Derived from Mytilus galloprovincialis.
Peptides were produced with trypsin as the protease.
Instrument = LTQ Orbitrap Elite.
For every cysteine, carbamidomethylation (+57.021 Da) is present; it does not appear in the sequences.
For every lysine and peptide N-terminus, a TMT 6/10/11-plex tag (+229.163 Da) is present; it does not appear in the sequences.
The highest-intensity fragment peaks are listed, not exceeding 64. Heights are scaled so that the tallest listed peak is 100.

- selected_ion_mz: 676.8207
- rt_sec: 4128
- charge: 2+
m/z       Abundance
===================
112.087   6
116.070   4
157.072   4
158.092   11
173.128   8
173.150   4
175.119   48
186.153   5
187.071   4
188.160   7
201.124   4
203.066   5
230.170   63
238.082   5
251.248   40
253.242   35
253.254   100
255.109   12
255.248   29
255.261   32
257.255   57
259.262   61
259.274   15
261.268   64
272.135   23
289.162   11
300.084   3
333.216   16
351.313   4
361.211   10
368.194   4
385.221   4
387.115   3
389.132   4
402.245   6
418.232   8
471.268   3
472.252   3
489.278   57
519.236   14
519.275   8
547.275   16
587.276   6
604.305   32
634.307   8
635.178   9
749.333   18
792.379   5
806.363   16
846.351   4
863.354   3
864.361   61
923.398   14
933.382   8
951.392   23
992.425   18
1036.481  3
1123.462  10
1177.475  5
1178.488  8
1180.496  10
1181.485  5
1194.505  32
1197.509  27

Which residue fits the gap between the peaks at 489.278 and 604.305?
Subtraction gives 115.027, which matches the residue mass of aspartate (D) (115.027).

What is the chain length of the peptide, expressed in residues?
10 amino acid residues.

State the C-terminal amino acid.
R, that is, arginine.

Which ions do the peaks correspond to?
112.09 imm R-NH3, 158.09 y1-NH3, 175.12 y1, 230.17 tag ion, 272.14 y2-NH3, 289.16 y2, 333.22 a1, 361.21 b1, 385.22 y3-NH3, 389.13 internal-GESD, 402.25 y3, 418.23 b2, 471.27 y4-H2O, 472.25 y4-NH3, 489.28 y4, 519.28 a3, 547.28 b3, 587.28 y5-NH3, 604.31 y5, 634.31 b4, 749.33 b5, 806.36 y7, 846.35 b6-H2O, 864.36 b6, 923.40 a7, 933.38 b7-H2O, 951.39 b7, 992.43 y9

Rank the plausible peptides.
MGESDDSLNR
Conf.: high
Competing matches: none in contention

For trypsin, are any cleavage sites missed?
Count: 0.

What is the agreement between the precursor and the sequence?
Computed m/z 676.8193, giving +2.0 ppm error.